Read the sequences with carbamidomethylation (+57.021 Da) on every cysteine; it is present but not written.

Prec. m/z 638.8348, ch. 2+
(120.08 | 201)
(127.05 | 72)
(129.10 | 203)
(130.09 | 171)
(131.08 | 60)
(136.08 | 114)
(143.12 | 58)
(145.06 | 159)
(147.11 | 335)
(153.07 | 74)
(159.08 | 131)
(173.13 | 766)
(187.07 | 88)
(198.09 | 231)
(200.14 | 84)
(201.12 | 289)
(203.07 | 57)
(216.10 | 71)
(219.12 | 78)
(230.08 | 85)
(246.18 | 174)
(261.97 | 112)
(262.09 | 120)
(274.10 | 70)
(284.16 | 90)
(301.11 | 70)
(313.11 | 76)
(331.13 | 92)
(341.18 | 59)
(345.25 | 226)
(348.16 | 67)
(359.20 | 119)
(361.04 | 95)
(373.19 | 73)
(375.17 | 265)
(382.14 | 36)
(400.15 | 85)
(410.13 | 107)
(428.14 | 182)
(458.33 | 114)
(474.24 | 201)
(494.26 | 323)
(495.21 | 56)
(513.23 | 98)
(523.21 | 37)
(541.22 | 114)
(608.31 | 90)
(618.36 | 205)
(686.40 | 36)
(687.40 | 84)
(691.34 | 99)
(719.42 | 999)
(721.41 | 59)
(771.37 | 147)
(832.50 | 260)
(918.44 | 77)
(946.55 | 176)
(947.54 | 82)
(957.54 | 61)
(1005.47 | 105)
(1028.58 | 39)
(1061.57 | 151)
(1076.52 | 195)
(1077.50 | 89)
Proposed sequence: GSADNITCIVVK
Conf.: near certain
Chemical formula: C53H93N15O19S | Calculated mass: 1275.6493 Da | Precursor mass error: +4.5 ppm | Matched intensity: 55% | Bonds covered: 10 of 11 | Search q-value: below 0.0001 | Observed mass: 1275.655 Da | Residues whose order the peaks leave open: G1-S2
Matched peaks:
127.05	b2-H2O
129.10	y1-H2O
130.09	y1-NH3
131.08	int SA-CO
145.06	b2
147.11	y1
159.08	int SA
187.07	int AD
198.09	b3-H2O
216.10	b3
230.08	int DN
246.18	y2
262.09	int TC
301.11	int ADN
313.11	b4-H2O
331.13	b4
345.25	y3
373.19	int CIV
375.17	int ITC
428.14	b5-NH3
458.33	y4
474.24	int TCIV
541.22	b6-NH3
618.36	y5
719.42	y6
832.50	y7
946.55	y8
1061.57	y9

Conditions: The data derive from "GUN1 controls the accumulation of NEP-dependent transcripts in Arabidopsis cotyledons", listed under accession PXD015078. The sample comes from Arabidopsis thaliana. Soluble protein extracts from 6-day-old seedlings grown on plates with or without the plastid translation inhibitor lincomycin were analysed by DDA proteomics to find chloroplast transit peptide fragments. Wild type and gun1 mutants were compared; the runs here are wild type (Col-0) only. The sample: strain: Col-0; genotype: wild type; material: seedlings (cotyledons); treatment: none (no lincomycin); time: 6 days after sowing; extract: soluble protein fraction. Proteolysis: trypsin. Tandem mass spectra were obtained on Q Exactive.